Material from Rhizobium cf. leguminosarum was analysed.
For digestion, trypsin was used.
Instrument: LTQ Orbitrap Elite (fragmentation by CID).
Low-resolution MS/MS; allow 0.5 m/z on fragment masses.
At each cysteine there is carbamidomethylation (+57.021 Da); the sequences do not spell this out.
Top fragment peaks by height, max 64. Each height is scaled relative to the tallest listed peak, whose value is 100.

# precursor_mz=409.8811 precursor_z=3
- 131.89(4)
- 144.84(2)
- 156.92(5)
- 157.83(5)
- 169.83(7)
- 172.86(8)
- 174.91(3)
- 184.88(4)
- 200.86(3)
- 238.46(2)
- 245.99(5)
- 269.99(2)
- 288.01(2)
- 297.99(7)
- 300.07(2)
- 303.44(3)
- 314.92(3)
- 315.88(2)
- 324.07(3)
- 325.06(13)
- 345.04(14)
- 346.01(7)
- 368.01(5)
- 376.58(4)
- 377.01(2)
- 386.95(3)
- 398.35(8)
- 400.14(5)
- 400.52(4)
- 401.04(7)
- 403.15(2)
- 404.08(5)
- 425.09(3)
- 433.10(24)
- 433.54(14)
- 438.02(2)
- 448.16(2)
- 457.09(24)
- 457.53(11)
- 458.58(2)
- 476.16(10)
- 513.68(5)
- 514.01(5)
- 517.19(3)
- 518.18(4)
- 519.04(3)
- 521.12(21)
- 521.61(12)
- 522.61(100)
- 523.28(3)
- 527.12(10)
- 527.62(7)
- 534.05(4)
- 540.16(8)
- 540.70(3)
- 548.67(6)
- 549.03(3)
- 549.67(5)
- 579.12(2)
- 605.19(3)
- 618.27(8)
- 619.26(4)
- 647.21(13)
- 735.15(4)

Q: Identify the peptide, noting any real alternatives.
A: WKPPNEMVAR
Conf.: high
Other possibilities: -

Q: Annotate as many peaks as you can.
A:
mz,ion
457.09,y8++
521.12,y9++
345.04,y3
476.16,y4
527.12,b9++